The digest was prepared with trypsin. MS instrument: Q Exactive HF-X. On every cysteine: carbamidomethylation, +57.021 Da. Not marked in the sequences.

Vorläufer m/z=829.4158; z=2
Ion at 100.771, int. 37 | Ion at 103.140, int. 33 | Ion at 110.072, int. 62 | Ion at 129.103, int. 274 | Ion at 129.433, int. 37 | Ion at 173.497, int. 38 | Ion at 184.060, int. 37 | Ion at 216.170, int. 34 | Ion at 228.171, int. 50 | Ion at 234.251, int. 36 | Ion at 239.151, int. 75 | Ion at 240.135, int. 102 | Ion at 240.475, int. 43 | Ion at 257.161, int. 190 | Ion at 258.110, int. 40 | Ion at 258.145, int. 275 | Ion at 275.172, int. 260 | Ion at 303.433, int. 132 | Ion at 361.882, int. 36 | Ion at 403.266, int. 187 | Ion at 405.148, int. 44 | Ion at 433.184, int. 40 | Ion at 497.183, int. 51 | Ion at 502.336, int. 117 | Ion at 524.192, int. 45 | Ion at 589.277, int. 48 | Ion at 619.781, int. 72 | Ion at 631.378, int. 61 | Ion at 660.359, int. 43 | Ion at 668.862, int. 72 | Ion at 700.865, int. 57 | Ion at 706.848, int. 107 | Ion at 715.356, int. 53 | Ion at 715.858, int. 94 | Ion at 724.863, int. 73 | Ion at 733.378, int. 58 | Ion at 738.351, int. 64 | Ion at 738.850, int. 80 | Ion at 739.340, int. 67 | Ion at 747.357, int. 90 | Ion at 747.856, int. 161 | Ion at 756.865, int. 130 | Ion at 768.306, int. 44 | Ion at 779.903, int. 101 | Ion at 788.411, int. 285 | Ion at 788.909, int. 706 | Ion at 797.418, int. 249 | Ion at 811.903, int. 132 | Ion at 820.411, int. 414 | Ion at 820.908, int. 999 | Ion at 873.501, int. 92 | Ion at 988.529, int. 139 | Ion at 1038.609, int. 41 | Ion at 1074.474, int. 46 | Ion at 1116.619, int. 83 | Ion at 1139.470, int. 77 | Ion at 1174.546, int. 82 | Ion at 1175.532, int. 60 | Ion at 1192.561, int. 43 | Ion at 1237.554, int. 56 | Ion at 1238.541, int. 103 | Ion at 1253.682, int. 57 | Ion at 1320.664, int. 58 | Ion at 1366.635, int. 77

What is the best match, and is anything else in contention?
- QEM[Oxidation]HKDLEEVKQK	very strong

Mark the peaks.
* 820.908 = precursor-17^2+
* 820.411 = precursor-18^2+
* 258.145 = y2-17
* 129.103 = y1-18
* 275.172 = y2
* 797.418 = precursor-64^2+
* 257.161 = y2-18
* 403.266 = y3
* 747.856 = b12-17^2+
* 988.529 = y8
* 756.865 = y12-17^2+
* 502.336 = y4
* 1238.541 = b10-17
* 873.501 = y7
* 747.357 = b12-18^2+
* 1116.619 = y9
* 1366.635 = b11-17
* 1139.470 = b9-17
* 668.862 = y11-64^2+
* 619.781 = b10-17^2+
* 110.072 = imm H
* 631.378 = y5
* 1253.682 = y10
* 700.865 = y11^2+
* 1237.554 = b10-18
* 228.171 = internal-VK
* 524.192 = b4-18
* 768.306 = b6-17
* 405.148 = b3
* 258.110 = b2

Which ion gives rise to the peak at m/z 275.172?
m/z 275.172 is y2: the last 2 residues (QK), charge 1+.

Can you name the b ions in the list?
b2 and b3.